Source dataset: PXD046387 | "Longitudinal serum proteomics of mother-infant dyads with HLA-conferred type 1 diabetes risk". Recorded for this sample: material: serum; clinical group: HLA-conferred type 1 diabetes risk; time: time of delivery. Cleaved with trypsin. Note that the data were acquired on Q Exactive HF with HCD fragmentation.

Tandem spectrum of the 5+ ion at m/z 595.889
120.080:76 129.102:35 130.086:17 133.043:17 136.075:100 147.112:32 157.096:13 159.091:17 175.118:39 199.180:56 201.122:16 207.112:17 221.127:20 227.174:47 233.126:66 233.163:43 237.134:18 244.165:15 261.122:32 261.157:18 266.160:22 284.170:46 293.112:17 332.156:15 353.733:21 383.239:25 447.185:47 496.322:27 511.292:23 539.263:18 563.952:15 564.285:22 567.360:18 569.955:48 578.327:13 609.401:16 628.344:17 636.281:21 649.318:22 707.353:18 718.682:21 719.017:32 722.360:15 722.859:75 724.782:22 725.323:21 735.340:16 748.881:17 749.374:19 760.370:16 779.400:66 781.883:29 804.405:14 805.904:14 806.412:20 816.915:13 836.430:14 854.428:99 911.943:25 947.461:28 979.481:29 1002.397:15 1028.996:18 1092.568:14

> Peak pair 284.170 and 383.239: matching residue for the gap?
Subtraction gives 99.069, which matches the residue mass of valine (V) (99.068).

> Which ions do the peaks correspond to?
- immonium F, 120.08
- y1-H2O, 129.10
- y1-NH3, 130.09
- immonium C(cam), 133.04
- immonium Y, 136.08
- y1, 147.11
- internal-GV, 157.10
- internal-LI-CO, 199.18
- internal-LI, 227.17
- internal-PY-CO, 233.13
- a2, 233.16
- internal-VH, 237.13
- internal-PY, 261.12
- b2, 261.16
- y2-H2O, 266.16
- y2, 284.17
- y6++, 353.73
- y3, 383.24
- internal-PYAD, 447.19
- y4, 496.32
- y16+++, 569.96
- y5, 609.40
- b6, 636.28
- a7, 707.35
- y20+++, 718.68
- y20+++ M+1, 719.02
- b7, 735.34
- y14++, 748.88
- y15++, 805.90
- y15++ M+1, 806.41
- y16++, 854.43
- y17++, 911.94
- y18++, 947.46
- y19++, 1029.00

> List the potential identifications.
* FLC(+57.02)TGGVSPYADPNTC(+57.02)RGDSGGPLIVHK 99%

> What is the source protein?
Complement factor B (CFB, P00751), residues 680 to 707.